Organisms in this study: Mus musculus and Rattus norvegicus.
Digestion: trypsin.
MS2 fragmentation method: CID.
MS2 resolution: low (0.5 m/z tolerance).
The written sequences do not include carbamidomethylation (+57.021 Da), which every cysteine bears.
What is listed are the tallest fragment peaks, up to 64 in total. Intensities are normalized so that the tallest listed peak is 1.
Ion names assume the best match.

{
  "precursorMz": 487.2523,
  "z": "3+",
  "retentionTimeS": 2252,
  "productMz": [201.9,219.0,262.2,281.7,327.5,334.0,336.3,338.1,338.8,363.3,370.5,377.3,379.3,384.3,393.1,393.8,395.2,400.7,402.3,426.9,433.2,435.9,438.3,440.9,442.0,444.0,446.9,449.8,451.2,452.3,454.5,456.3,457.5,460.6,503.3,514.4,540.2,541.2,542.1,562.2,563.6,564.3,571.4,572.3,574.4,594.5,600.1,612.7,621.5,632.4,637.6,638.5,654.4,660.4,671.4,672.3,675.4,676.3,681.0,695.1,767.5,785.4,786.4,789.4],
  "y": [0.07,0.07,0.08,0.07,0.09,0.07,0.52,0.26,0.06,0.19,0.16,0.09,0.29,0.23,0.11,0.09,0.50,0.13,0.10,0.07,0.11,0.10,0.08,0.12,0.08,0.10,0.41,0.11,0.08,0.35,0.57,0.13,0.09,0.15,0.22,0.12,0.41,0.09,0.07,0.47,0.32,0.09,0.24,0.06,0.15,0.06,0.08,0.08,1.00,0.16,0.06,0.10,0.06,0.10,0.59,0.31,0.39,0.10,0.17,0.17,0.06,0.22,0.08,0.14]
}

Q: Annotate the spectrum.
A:
621.5  y11++
671.4  y6
336.3  y6++
395.2  b7++
563.6  y10++
672.3  y6 isotope
503.3  y4
695.1  y12++
574.4  y5
789.4  b7
514.4  y9++
433.2  b4
444.0  b8++
393.8  y7++
600.1  b11++
262.2  y2
334.0  b3
219.0  b2
654.4  y6-NH3

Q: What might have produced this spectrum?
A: AM[+15.9949]DVKLDPALQDK
Conf.: near certain, 99%